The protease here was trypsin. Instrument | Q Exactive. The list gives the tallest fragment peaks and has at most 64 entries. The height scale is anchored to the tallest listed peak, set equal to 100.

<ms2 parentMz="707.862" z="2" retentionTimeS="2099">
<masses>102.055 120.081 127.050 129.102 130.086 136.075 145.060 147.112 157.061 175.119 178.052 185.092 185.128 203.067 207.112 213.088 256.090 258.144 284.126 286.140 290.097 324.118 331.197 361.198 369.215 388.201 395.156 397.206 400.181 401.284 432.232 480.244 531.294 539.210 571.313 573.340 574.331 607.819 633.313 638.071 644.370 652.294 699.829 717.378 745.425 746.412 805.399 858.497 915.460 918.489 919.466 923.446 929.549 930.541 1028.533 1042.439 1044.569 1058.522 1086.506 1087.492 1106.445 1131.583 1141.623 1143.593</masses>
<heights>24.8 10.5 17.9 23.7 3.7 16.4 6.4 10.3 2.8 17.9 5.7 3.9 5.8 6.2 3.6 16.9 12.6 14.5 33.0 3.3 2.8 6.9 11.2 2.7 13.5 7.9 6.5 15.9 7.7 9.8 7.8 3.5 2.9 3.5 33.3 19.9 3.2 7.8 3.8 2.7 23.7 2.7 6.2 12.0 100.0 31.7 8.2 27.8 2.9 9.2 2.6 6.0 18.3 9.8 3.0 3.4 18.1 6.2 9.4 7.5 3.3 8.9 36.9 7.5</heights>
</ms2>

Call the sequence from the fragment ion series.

For the precursor at m/z 707.862 in charge state 2+, the neutral mass is 1413.709 Da.

y ladder, read from the C-terminal end, beginning with water plus a proton (19.018):
y1 175.119: +156.101 = R
y3 401.284: +226.165 = possibly L/I + L/I
y5 573.340: +172.056 = maybe D + G; order not shown
y6 644.370: +71.030 = A
y7 745.425: +101.055 = T
y8 858.497: +113.072 = L/I
y9 929.549: +71.052 = A
y10 1044.569: +115.020 = D
y11 1141.623: +97.054 = P
What remains between the final y ion and the whole peptide (MH+)? 273.09 = maybe S + W; order not shown

So far the sequence reads [gap 273.09]PDALTA[gap 172.056][gap 226.165]R, with masses in place of the unread parts. L is written for L/I.

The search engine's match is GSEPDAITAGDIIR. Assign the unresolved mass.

273.09 Da is GSE, whose residues add up to 273.096.
172.056 Da is GD, whose residues add up to 172.048.
226.165 Da is II, whose residues add up to 226.168.
Total: 1413.710 Da calculated, 1413.709 Da from the precursor.

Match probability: 0.99
Fragment assignments: 745.425 -> y7, 1141.623 -> y11, 571.313 -> y11^2, 284.126 -> int PDA, 858.497 -> y8, 102.055 -> E immonium, 644.370 -> y6, 573.340 -> y5, 929.549 -> y9, 1044.569 -> y10, 127.050 -> b2-H2O, 175.119 -> y1, 213.088 -> int PD, 397.206 -> int PDAI, 256.090 -> b3-H2O, 401.284 -> y3, 145.060 -> b2, 185.128 -> int AI, 185.092 -> int PD-CO, 539.210 -> b6-H2O, 286.140 -> int GDI, 652.294 -> b7-H2O